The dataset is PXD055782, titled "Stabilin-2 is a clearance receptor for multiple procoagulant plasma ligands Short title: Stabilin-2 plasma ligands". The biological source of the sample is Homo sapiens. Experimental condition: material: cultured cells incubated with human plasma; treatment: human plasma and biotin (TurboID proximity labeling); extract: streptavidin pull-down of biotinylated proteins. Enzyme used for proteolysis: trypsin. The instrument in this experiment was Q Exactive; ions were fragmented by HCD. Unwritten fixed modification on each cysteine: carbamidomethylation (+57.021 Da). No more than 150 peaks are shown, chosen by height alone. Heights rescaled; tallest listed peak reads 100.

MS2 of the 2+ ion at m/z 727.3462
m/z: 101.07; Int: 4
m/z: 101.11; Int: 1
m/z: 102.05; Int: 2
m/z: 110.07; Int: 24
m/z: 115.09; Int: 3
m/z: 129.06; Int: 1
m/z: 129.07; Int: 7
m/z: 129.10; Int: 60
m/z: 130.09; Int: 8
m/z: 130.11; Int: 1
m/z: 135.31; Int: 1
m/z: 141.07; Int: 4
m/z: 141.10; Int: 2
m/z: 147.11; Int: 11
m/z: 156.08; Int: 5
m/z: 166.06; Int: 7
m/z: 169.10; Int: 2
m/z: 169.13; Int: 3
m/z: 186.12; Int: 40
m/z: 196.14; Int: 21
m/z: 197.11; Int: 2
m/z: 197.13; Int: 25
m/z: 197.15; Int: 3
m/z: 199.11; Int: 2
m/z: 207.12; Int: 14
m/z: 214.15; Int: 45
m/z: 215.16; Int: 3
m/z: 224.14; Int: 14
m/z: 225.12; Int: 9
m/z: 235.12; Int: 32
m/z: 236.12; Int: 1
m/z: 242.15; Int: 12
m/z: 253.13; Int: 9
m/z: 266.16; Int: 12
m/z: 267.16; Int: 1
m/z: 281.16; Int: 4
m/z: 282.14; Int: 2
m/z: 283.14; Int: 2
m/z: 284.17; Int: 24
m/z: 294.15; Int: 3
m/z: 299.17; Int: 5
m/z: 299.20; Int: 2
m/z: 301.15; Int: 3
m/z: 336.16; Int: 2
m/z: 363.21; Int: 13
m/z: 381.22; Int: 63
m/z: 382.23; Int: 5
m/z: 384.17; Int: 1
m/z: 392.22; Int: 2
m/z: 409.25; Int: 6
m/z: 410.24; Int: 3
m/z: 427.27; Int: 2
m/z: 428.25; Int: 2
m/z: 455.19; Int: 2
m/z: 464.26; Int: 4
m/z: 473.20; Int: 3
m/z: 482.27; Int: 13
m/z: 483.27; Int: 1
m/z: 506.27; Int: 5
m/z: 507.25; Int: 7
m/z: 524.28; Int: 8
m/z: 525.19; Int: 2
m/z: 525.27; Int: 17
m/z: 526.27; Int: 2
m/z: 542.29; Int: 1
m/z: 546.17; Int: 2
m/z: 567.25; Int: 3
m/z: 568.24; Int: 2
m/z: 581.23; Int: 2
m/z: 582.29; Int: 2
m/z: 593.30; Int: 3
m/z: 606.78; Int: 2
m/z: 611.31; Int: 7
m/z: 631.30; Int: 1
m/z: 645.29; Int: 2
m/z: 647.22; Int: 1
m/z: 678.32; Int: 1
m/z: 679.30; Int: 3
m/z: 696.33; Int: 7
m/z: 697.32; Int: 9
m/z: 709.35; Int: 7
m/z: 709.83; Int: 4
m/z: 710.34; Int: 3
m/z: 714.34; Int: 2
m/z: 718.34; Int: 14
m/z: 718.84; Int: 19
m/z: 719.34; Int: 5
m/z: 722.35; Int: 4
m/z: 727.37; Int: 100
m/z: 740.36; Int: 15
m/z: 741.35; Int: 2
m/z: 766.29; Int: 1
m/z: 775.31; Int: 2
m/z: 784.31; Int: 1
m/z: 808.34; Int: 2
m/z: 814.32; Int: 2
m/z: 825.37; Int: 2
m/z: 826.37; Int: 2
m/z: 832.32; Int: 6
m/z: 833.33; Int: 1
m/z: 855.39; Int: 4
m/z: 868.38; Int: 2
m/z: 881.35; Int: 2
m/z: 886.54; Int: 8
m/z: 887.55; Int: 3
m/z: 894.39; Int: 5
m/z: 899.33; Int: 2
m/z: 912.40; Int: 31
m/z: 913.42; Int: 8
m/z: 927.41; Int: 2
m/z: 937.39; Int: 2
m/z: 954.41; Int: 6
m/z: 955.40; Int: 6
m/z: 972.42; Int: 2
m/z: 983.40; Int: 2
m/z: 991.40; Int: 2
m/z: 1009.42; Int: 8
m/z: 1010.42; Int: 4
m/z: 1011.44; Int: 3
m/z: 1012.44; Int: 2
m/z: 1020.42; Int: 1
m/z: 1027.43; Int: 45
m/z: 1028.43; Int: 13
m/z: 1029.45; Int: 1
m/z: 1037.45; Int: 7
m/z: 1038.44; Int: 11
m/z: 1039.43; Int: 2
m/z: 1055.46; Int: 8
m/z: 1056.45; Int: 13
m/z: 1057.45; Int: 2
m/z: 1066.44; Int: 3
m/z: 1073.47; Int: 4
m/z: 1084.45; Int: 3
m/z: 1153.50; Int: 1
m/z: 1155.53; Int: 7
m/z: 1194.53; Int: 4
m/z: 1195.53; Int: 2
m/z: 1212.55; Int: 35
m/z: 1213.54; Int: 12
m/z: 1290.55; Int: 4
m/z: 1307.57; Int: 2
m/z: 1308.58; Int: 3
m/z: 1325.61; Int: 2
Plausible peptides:
1) QLGKN[+0.9840]GDEETPHK, very strong, 99%
Modifications: deamidation on N5
Monoisotopic mass: 1452.6845 Da
Error: -4.6 ppm
Share of listed intensity explained: 70%
Bonds covered: 11 of 12
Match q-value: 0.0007
Source protein: Protein O-mannosyl-transferase TMTC3 (TMTC3, Q6ZXV5)
Fragment ions:
381.22 → y3
129.10 → y1-H2O
214.15 → a2
1027.43 → y9
186.12 → GK internal
1212.55 → y11
235.12 → PH internal
912.40 → y8
110.07 → imm. H
284.17 → y2
718.84 → prec-NH3^2+
525.27 → b5-NH3
740.36 → y6
224.14 → b2-H2O
718.34 → prec-H2O^2+
207.12 → PH-CO internal
1028.43 → y9 iso1
482.27 → y4
363.21 → y3-H2O
1056.45 → b10-NH3
266.16 → y2-H2O
242.15 → b2
1213.54 → y11 iso1
147.11 → y1
697.32 → b7-NH3
225.12 → b2-NH3
1009.42 → y9-H2O
130.09 → y1-NH3
1055.46 → b10-H2O
524.28 → b5-H2O
611.31 → y5
696.33 → b7-H2O
1155.53 → y10
409.25 → b4-H2O
955.40 → b9-NH3
954.41 → b9-H2O
382.23 → y3 iso1
299.17 → b3
894.39 → y8-H2O
719.34 → prec-NH3^2+ iso1
1290.55 → b12-NH3
281.16 → b3-H2O
464.26 → y4-H2O
1073.47 → b10
101.07 → a1
722.35 → y6-H2O
855.39 → y7
1194.53 → y11-H2O
1010.42 → y9-H2O iso1
410.24 → b4-NH3
301.15 → GKN[+0.9840] internal
593.30 → y5-H2O
215.16 → a2 iso1
606.78 → y11^2+
427.27 → b4
972.42 → b9
1057.45 → b10-NH3 iso1
336.16 → TPH internal
582.29 → b6-NH3
1195.53 → y11-H2O iso1
282.14 → b3-NH3
199.11 → TP internal
645.29 → b12-H2O^2+
714.34 → b7
102.05 → imm. E
526.27 → b5-NH3 iso1
825.37 → b8-H2O
1307.57 → b12
299.20 → LGK internal
483.27 → y4 iso1
1153.50 → b11-NH3
236.12 → PH internal iso1
130.11 → y1-H2O iso1
101.11 → imm. K
542.29 → b5
267.16 → y2-H2O iso1